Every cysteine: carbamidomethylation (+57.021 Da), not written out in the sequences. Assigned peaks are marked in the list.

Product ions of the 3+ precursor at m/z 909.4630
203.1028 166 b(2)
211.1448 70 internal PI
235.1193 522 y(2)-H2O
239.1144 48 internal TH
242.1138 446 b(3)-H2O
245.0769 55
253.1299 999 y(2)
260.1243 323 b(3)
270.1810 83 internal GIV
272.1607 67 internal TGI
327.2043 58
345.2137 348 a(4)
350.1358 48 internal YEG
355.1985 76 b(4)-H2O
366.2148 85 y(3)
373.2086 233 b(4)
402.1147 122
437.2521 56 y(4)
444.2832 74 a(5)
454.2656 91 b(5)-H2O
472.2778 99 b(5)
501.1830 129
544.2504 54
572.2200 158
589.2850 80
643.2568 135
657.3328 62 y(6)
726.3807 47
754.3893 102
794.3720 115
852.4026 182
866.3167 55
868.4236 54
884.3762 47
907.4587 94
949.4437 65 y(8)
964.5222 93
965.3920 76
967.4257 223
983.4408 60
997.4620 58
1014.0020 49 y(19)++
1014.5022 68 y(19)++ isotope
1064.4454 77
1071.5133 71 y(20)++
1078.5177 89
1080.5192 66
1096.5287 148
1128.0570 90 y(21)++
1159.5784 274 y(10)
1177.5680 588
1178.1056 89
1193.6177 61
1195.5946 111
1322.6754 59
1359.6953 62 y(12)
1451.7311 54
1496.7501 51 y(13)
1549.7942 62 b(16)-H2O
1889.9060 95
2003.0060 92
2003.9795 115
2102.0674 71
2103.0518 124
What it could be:
1) TTGIVLDTGDGVTHTVPIYEGYALPH (almost certain, 99%)
PTMs: none
Monoisotopic mass: 2725.3599 Da
Error: +2.7 ppm
Share of listed intensity explained: 55%
Cleavages seen: 14 of 25
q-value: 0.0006
Measured neutral mass: 2725.367 Da
Cleavage: one end was not made by the enzyme

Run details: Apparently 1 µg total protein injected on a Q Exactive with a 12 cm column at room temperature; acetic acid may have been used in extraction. Cleaved with trypsin. Dissociation method: HCD.